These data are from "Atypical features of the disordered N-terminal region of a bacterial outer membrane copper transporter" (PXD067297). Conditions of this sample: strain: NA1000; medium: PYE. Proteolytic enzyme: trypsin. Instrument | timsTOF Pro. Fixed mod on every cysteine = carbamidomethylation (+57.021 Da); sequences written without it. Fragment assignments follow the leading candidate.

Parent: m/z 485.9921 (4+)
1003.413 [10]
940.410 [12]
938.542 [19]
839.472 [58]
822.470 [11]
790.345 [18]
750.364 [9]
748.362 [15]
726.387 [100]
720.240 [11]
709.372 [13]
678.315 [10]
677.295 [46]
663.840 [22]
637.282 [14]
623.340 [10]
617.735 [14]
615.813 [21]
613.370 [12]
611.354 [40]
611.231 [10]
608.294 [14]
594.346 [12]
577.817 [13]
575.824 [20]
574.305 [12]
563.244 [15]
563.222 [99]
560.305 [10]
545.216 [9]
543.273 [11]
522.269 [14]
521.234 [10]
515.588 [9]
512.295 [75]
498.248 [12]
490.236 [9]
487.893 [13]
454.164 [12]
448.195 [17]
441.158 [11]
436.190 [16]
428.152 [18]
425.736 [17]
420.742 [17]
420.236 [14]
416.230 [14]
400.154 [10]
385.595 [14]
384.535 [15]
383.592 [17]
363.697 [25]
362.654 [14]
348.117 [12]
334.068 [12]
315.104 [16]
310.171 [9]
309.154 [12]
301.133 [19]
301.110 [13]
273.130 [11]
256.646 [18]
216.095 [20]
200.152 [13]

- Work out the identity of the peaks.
  512.295 y4
256.646 y4++
611.354 y5
726.387 y6
363.697 y6++
839.472 y7
420.236 y7++
938.542 y8
301.133 b2
448.195 b3
563.222 b4
1003.413 b8
608.294 b10++
594.346 y5-NH3
709.372 y6-NH3
545.216 b4-H2O
436.190 b7-H2O++
273.130 a2
216.095 internal TN

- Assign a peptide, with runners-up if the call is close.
  YHFDPQTNVIDVHISR (confident)

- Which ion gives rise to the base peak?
  At m/z 726.387: y6, corresponding to the last 6 residues (DVHISR), charge 1+.

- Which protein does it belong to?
  Two-component response regulator (CCNA_02845, A0A0H3CD88), residues 182 to 197.

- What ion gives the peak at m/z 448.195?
  The annotation at m/z 448.195 is b3, which stands for the first 3 residues (YHF), charge 1+.